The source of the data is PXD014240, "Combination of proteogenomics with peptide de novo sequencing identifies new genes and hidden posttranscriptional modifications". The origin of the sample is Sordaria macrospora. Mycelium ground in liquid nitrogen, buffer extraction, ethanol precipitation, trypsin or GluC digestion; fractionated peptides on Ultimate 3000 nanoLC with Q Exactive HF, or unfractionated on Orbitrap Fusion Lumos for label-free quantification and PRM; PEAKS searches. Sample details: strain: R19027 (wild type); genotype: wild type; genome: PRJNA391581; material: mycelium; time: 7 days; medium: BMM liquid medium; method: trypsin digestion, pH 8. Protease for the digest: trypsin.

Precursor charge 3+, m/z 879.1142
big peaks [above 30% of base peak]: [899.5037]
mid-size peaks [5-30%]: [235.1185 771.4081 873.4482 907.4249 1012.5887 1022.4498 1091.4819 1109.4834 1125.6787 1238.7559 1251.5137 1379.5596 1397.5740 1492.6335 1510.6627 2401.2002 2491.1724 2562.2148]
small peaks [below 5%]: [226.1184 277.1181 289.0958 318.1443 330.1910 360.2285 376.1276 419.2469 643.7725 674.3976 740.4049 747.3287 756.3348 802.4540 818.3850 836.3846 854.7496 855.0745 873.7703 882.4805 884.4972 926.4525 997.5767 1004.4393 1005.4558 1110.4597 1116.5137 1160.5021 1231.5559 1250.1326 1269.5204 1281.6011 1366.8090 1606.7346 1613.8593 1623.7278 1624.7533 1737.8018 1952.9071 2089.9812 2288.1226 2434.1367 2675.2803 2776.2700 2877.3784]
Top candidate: HPLASTNDADSC[Carbamidomethyl]QLIIPQSQVGRK
Confidence: 0.99
Mods: carbamidomethylation on C12; Monoisotopic mass: 2634.3184 Da; Error: +0.9 ppm; Backbone bonds with an ion: 15 of 23; Protein: Rab GDP dissociation inhibitor (SMACR_01701, A0A8S9A132); Residues: 326-349; Observed mass: 2634.321 Da
Labelled peaks: 226.1184 [internal-PQ], 235.1185 [b2], 289.0958 [internal-C[Carbamidomethyl]Q], 330.1910 [b3-H2O], 360.2285 [y3], 376.1276 [internal-SC[Carbamidomethyl]Q], 419.2469 [b4], 674.3976 [y6], 747.3287 [b14-NH3++], 802.4540 [y7], 818.3850 [b8-H2O], 836.3846 [b8], 873.4482 [precursor-NH3+++], 882.4805 [y8-NH3], 899.5037 [y8], 907.4249 [b9], 1004.4393 [b10-H2O], 1012.5887 [y9], 1022.4498 [b10], 1091.4819 [b11-H2O], 1109.4834 [b11], 1125.6787 [y10], 1238.7559 [y11], 1251.5137 [b12-H2O], 1269.5204 [b12], 1366.8090 [y12], 1379.5596 [b13-H2O], 1397.5740 [b13], 1492.6335 [b14-H2O], 1510.6627 [b14], 1606.7346 [b15-NH3], 1613.8593 [y14], 1623.7278 [b15], 2288.1226 [y21], 2401.2002 [y22]